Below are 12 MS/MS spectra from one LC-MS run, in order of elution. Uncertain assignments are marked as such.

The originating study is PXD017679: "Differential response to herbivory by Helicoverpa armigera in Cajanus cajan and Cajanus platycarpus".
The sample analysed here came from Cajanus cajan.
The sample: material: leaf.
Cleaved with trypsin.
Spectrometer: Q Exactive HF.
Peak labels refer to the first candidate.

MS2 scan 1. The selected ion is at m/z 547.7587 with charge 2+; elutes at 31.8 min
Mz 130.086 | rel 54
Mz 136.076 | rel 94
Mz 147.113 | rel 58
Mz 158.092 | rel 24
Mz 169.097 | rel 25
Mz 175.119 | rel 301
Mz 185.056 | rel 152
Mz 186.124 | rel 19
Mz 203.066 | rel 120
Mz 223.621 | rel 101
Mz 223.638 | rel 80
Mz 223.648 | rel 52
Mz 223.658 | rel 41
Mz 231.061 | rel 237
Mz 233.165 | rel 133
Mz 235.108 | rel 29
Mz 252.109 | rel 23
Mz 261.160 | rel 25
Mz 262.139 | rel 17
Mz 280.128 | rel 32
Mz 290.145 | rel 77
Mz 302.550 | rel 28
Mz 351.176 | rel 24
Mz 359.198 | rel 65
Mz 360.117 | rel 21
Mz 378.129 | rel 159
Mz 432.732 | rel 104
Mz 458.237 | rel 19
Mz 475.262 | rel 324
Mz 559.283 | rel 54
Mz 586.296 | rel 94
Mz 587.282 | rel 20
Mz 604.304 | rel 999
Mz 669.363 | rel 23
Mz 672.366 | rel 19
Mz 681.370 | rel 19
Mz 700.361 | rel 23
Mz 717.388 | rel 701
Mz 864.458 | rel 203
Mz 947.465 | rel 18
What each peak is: y1-NH3 158.09 | y1 175.12 | a2 203.07 | b2 231.06 | FI-CO internal 233.17 | FI internal 261.16 | y2 290.15 | y5++ 359.20 | b3-H2O 360.12 | b3 378.13 | y6++ 432.73 | y3-NH3 458.24 | y3 475.26 | y4-H2O 586.30 | y4-NH3 587.28 | y4 604.30 | y5-NH3 700.36 | y5 717.39 | y6 864.46
Peptide: DDFIEK[+57.0215]DR
Match confidence: 75%

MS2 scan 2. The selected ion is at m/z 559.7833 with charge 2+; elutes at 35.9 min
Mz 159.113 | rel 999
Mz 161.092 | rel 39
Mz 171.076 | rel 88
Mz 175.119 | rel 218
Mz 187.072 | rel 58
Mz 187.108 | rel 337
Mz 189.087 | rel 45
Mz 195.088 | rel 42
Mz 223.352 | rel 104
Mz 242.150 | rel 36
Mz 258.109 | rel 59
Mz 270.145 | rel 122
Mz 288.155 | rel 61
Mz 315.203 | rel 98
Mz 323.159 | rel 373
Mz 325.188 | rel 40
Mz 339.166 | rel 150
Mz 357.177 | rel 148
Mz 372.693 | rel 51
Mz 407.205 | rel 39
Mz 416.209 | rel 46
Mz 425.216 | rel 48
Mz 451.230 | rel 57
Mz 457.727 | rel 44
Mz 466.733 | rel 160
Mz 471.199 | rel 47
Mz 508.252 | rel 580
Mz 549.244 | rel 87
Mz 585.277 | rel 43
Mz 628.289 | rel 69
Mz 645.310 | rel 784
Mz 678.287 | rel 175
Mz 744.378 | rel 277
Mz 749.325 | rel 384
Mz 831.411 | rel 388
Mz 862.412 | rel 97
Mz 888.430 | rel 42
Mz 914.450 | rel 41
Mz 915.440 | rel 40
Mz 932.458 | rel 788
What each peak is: none
Peptide: none found

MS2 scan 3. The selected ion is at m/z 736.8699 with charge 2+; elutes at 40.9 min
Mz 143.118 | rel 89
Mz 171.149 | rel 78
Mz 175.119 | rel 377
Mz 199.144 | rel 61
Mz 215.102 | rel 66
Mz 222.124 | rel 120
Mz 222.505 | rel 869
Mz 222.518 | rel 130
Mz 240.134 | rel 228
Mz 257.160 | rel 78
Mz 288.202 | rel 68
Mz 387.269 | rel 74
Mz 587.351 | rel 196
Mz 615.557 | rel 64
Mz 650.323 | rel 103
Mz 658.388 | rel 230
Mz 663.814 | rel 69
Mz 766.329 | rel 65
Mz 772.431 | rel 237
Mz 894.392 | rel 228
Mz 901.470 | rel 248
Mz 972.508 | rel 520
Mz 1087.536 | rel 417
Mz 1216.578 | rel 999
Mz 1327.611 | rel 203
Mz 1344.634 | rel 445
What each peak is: y1 175.12 | b2-NH3 240.13 | b2 257.16 | y2 288.20 | y3 387.27 | y5 587.35 | y6 658.39 | y12-H2O++ 663.81 | y7 772.43 | y8 901.47 | y9 972.51 | y10 1087.54 | y11 1216.58 | y12-NH3 1327.61 | y12 1344.63
Peptide: KQEDAENAGE[+14.0157]VLR
Match confidence: 85%
Share of listed intensity explained: 70%

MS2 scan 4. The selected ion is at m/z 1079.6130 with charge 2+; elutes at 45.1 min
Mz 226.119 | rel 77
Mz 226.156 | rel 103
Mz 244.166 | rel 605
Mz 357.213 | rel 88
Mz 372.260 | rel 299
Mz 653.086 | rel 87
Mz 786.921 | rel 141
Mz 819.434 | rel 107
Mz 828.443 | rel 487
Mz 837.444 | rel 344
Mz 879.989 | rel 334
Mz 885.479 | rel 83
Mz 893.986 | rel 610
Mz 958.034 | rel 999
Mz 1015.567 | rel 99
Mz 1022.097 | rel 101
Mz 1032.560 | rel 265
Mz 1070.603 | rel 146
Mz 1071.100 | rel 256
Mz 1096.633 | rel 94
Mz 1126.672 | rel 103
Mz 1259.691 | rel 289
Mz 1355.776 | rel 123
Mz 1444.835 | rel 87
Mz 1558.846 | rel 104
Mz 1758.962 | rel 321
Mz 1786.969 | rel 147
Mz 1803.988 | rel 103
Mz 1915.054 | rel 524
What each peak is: b2-H2O 226.12 | y2-H2O 226.16 | y2 244.17 | b3 357.21 | y3 372.26 | b13++ 786.92 | b6 819.43 | b14-H2O++ 828.44 | b14++ 837.44 | b15-NH3++ 885.48 | b15++ 893.99 | b16++ 958.03 | y17++ 1022.10 | b8 1032.56 | parent-H2O++ 1070.60 | parent-NH3++ 1071.10 | y10 1126.67 | b11 1355.78 | a15 1758.96 | b15 1786.97 | b16 1915.05
Peptide: DKLNK[+57.0215]YGRPLLGC[+57.0215]TIKPK
Match confidence: 70%

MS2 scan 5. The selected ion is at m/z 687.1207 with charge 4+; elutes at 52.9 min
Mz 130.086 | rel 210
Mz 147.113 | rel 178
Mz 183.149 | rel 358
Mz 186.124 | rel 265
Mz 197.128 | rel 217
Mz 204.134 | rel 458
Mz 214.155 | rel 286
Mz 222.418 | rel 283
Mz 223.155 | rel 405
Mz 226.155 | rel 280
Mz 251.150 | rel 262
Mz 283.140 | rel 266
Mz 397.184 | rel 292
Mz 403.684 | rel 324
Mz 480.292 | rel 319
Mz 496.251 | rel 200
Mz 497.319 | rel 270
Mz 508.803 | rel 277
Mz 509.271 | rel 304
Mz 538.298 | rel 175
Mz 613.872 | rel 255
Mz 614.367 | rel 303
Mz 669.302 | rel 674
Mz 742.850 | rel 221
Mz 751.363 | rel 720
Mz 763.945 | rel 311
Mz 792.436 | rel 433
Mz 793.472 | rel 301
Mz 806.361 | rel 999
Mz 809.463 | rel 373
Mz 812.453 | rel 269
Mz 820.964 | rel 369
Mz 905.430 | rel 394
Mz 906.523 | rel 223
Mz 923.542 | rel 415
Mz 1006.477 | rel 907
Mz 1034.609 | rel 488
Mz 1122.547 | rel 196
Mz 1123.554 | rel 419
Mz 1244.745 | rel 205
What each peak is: y1-NH3 130.09 | y1 147.11 | y2-H2O 186.12 | PV internal 197.13 | y2 204.13 | a2 214.16 | PGQ internal 283.14 | PGQN internal 397.18 | y7++ 403.68 | b4-NH3 480.29 | PGQNV internal 496.25 | b4 497.32 | y5 509.27 | b12-H2O++ 613.87 | b12-NH3++ 614.37 | y6 669.30 | y14-NH3++ 742.85 | y14++ 751.36 | b15++ 763.95 | b8-NH3 792.44 | y7 806.36 | b8 809.46 | b16-NH3++ 812.45 | b16++ 820.96 | y8 905.43 | b9 906.52 | y9 1006.48 | b12 1244.75
Peptide: QLVRPGTGPK[+14.0157]PVPGQNVTVHC[+57.0215]TGFGK
Match confidence: 65%

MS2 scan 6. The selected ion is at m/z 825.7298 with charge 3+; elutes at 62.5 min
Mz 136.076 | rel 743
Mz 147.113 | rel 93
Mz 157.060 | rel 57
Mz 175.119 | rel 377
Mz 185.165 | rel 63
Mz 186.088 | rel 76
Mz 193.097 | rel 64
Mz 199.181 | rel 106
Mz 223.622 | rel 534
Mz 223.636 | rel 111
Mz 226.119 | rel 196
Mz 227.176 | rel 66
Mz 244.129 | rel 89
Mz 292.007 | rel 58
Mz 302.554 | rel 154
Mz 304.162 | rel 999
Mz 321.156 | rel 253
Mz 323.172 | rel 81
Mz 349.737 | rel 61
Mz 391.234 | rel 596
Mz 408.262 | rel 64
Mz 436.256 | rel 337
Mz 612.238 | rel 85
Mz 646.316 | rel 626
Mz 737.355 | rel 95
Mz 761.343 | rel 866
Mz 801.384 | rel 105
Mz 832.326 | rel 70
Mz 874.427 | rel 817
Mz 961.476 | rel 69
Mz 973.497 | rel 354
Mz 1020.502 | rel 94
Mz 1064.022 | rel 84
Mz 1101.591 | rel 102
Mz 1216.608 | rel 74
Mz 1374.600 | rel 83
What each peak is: imm(Y) 136.08 | y1 175.12 | b3 186.09 | DK internal 244.13 | y2 304.16 | y5 646.32 | y6 761.34 | b16++ 801.38 | b9 832.33 | y7 874.43 | y8 973.50 | y18++ 1020.50 | y19++ 1064.02 | y9 1101.59 | y10 1216.61 | b14 1374.60
Peptide: AGGYSSDGHQSVLDKVIN[+0.9840]NIDER
Match confidence: 98%
Share of listed intensity explained: 64%

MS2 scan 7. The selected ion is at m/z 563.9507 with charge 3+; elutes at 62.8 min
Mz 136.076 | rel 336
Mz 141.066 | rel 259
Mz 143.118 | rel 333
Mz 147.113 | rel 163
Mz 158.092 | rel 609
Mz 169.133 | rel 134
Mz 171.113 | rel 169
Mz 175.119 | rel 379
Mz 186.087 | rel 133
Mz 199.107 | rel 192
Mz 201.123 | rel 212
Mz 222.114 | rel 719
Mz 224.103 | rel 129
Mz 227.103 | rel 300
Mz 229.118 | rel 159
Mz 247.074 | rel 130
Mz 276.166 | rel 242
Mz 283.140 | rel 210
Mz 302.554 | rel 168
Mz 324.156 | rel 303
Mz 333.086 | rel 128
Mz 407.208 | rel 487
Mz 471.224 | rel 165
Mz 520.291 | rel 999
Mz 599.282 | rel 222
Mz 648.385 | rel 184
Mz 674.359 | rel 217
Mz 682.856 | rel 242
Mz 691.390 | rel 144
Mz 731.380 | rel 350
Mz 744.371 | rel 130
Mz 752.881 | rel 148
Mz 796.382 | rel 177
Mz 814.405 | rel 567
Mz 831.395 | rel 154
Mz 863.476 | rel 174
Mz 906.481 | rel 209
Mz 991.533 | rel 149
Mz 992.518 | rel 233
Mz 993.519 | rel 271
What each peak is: a2 158.09 | y1 175.12 | b2 186.09 | y2 276.17 | b3 283.14 | PPE internal 324.16 | y3 407.21 | PPEF internal 471.22 | y4 520.29 | PPEFQ internal 599.28 | y5-NH3 674.36 | y5 691.39 | y12-NH3++ 744.37 | y12++ 752.88 | y7 906.48
Peptide: NAPPEFQNTK[+43.0058]LMTR
Match confidence: 70%
Other candidates: [+43.0058]-NAPPEFQNTKLMTR (10%)
These differ only in where the modification sits.

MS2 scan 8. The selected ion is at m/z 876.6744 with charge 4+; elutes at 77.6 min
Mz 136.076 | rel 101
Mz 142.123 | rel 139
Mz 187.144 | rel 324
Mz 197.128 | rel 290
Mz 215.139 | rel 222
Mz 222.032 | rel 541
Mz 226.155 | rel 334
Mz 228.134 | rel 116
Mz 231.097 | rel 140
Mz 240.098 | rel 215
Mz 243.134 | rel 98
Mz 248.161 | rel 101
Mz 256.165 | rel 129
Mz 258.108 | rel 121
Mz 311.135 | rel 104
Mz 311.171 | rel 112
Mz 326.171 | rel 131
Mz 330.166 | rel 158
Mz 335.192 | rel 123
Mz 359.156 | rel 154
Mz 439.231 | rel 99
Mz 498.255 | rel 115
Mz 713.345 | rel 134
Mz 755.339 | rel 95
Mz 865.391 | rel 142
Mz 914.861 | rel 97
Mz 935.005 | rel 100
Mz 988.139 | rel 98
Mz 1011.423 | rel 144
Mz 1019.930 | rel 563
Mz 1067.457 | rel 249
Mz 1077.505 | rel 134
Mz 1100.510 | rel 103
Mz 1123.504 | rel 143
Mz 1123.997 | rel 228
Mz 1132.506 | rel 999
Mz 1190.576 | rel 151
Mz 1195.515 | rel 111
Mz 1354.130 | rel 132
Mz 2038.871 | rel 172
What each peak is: imm(Y) 136.08 | a2 187.14 | b2-H2O 197.13 | b2 215.14 | PK internal 226.16 | AGV internal 228.13 | TE internal 231.10 | EQ-H2O internal 240.10 | IE internal 243.13 | y2 248.16 | GVV internal 256.17 | EQ internal 258.11 | b3-H2O 326.17 | TLD internal 330.17 | y3 335.19 | TEQ internal 359.16 | y4 498.26 | y6 713.35 | y20+++ 755.34 | y16++ 914.86 | y18-NH3++ 1011.42 | y18++ 1019.93 | y9 1067.46 | y20-H2O++ 1123.50 | y20-NH3++ 1124.00 | y20++ 1132.51 | y11 1195.52 | y18 2038.87
Peptide: ITEQAGVVLTLDPKPIEGDW[+31.9898]NGAGC[+57.0215]HTNYSTK
Match confidence: 35%

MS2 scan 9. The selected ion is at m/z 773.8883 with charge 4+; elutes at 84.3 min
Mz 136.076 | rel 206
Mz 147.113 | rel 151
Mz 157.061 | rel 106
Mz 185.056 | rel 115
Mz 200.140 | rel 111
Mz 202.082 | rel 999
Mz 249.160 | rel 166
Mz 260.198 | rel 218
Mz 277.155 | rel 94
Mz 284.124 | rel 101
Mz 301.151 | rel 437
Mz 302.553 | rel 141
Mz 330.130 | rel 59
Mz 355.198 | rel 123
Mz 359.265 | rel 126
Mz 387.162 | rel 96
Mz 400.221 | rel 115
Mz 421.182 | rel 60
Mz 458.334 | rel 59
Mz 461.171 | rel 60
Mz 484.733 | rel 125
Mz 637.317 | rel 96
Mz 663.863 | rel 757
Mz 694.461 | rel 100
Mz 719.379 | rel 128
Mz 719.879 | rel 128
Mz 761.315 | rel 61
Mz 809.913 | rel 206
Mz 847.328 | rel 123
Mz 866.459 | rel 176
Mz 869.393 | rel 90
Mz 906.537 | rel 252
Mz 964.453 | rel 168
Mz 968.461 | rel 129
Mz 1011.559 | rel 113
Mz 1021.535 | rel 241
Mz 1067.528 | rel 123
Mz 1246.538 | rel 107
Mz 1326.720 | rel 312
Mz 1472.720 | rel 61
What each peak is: imm(Y) 136.08 | y1 147.11 | b2-NH3 185.06 | b2 202.08 | LY-CO internal 249.16 | y2 260.20 | LY internal 277.16 | b3-NH3 284.12 | b3 301.15 | VDD internal 330.13 | y3 359.27 | NSNA internal 387.16 | b4 400.22 | PGEH internal 421.18 | y4 458.33 | VDDM internal 461.17 | y12++ 663.86 | y6 694.46 | y13-H2O++ 719.38 | y13-H2O++ isotope 719.88 | b7 761.32 | y14++ 809.91 | y15++ 866.46 | y8 906.54 | b12 1246.54 | y12 1326.72
Peptide: SNVVDDMVNSNAILYEPGEHPDHVVVIK picked at isotope +2
Match confidence: 99%
Share of listed intensity explained: 75%

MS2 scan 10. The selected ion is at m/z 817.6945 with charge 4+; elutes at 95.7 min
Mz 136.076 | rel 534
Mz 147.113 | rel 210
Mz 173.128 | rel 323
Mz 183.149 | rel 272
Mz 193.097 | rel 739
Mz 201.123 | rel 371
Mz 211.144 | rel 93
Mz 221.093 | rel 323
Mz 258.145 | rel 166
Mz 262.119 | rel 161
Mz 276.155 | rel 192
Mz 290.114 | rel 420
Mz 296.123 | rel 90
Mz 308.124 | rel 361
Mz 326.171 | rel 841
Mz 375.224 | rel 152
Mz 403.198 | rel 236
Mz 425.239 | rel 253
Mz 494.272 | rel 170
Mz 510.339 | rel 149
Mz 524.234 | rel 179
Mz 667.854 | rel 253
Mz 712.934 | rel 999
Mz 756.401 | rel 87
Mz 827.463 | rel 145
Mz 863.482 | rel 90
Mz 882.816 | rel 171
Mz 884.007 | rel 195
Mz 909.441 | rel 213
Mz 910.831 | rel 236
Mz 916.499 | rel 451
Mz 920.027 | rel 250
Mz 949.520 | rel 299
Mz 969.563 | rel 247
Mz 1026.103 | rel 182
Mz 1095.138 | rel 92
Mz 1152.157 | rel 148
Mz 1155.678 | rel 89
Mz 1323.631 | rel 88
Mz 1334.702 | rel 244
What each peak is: imm(Y) 136.08 | y1 147.11 | SL-CO internal 173.13 | PL-CO internal 183.15 | a2 193.10 | SL internal 201.12 | PL internal 211.14 | b2 221.09 | y2-H2O 258.15 | y2 276.16 | b3-H2O 290.11 | b3 308.12 | y3 375.22 | b4-H2O 403.20 | y13++ 712.93 | y15++ 863.48 | y24+++ 882.82 | y25+++ 916.50 | y16++ 920.03 | y26+++ 949.52 | y17++ 969.56 | y18++ 1026.10 | y11 1155.68
Peptide: GYSLVTGGTENHLVLWDLRPLGLTGNKVEK picked at isotope +1
Match confidence: 90%
Share of listed intensity explained: 67%

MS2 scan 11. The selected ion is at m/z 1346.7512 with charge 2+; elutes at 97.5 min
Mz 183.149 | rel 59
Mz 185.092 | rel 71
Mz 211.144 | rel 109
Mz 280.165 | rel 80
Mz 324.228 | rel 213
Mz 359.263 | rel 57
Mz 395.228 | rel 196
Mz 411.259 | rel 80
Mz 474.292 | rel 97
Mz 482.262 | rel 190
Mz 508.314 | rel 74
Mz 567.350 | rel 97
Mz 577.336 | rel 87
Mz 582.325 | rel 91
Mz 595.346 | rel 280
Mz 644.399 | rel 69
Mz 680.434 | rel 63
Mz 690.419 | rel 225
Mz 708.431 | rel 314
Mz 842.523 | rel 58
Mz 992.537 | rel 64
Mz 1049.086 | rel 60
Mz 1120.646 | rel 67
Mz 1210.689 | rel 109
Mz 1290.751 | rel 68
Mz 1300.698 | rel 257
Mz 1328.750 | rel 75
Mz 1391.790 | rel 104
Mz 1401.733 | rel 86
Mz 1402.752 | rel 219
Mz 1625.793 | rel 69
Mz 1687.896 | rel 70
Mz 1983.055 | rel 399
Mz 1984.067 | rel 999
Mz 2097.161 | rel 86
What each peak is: PL-CO internal 183.15 | b2 185.09 | PL internal 211.14 | PLL internal 324.23 | y3 359.26 | PSPL internal 395.23 | SPLL internal 411.26 | y4 474.29 | b5 482.26 | PSPLL internal 508.31 | a6 567.35 | b6-H2O 577.34 | PAKDAV internal 582.33 | b6 595.35 | y6 644.40 | a7 680.43 | b7-H2O 690.42 | b7 708.43 | y12 1300.70 | y13 1401.73 | y19 1983.06 | y19 isotope 1984.07
Peptide: SPSPLLLPAKDAVTPLSETEAVDLVK picked at isotope +2
Match confidence: 90%
Share of listed intensity explained: 78%

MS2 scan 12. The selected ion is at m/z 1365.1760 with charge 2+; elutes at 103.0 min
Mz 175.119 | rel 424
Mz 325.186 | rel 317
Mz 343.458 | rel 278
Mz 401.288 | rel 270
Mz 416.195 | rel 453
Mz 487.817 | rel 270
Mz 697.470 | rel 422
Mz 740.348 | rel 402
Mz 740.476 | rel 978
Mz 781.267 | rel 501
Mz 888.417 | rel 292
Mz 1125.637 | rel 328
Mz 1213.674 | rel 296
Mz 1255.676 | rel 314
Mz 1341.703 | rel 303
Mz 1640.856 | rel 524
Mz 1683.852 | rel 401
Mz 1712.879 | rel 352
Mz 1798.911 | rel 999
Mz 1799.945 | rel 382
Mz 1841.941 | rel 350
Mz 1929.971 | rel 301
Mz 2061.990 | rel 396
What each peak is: none
Peptide: unidentified